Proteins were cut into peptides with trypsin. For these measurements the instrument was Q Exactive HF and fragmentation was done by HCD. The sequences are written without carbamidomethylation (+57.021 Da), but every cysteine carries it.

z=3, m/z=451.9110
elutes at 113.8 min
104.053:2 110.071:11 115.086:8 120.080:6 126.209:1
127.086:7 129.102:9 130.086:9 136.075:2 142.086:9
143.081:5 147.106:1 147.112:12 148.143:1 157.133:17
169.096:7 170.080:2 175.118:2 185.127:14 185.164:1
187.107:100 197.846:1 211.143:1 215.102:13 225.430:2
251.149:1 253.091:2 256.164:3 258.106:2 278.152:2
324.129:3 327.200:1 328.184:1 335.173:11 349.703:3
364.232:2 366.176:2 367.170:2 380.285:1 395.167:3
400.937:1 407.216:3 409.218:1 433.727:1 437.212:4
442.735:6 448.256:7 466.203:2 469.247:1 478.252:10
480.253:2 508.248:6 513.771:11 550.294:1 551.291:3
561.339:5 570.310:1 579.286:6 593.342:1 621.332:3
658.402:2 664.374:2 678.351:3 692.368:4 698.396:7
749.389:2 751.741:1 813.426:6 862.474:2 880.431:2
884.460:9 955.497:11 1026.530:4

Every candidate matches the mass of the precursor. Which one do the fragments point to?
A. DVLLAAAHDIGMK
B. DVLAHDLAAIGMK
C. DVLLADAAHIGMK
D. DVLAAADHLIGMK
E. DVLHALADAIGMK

Option D: DVLAAADHLIGMK.

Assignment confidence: confident
Labelled peaks:
ion	m/z
imm M	104.053
imm H	110.071
internal-AA-28	115.086
y1-18	129.102
y1-17	130.086
internal-AA	143.081
y1	147.112
internal-LA-28	157.133
internal-LA	185.127
a2	187.107
b2	215.102
internal-HL	251.149
internal-DH	253.091
internal-LAA	256.164
internal-AAD	258.106
y2	278.152
internal-ADH	324.129
internal-LAAA	327.200
b3	328.184
y3	335.173
y6^2	349.703
internal-HLI	364.232
internal-DHL	366.176
internal-AADH	395.167
y7^2	407.216
y8-18^2	433.727
internal-ADHL	437.212
y8^2	442.735
y4	448.256
y9-18^2	469.247
y9^2	478.252
y10^2	513.771
y5	561.339
y11^2	570.310
y6	698.396
y7	813.426
y8	884.460
y9	955.497
y10	1026.530